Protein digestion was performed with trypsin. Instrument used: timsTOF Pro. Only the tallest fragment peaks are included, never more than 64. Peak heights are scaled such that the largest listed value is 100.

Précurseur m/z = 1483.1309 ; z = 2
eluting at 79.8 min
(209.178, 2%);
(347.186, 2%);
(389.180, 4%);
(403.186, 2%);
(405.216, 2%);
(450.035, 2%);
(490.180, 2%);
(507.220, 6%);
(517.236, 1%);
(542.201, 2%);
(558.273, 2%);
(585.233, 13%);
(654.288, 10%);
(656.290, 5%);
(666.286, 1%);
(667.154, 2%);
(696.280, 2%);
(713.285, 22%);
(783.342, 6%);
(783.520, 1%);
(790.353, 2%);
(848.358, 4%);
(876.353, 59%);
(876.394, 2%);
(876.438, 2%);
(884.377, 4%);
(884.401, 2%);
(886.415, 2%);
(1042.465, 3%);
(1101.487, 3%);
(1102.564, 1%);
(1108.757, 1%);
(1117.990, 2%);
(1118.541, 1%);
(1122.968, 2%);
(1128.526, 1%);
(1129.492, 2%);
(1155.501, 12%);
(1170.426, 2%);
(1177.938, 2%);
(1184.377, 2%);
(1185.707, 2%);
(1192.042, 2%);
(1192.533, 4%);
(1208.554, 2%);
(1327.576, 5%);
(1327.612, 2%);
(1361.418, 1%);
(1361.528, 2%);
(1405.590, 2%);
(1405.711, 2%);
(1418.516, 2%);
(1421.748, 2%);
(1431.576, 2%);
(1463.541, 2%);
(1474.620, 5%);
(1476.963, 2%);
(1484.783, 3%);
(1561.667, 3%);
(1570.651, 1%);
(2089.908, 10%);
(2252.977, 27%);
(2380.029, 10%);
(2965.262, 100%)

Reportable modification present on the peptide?
Yes; cyclisation to pyroglutamate on the N-terminus, carbamidomethylation on C4 and carbamidomethylation on C22.

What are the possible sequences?
1) (pyro)-QAEC(cam)LQYPQPAQYSYDGVTEFC(cam)AEK [0.99]

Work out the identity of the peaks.
347.186 y3; 507.220 y4; 654.288 y5; 783.342 y6; 884.377 y7; 1155.501 y10; 1405.590 y12; 2089.908 y18; 2252.977 y19; 1327.576 y22^2; 585.233 b5; 713.285 b6; 876.353 b7; 1117.990 y19-18^2; 848.358 a7; 1474.620 p-17^2; 2965.262 p; 389.180 internal QYP; 517.236 internal QYPQ

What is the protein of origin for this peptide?
Saxitoxin and tetrodotoxin-binding protein 2 (LOC106604696, A0A1S3RTD1, Salmo salar), residues 162 to 186 (not unique: other genes encoding it, 1).

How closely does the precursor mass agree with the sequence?
Since the calculated m/z is 1483.1364, the error works out to -3.7 ppm.

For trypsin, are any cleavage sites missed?
None.

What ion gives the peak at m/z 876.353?
The identity of the m/z 876.353 peak is b7: the first 7 residues (QAECLQY), charge 1+.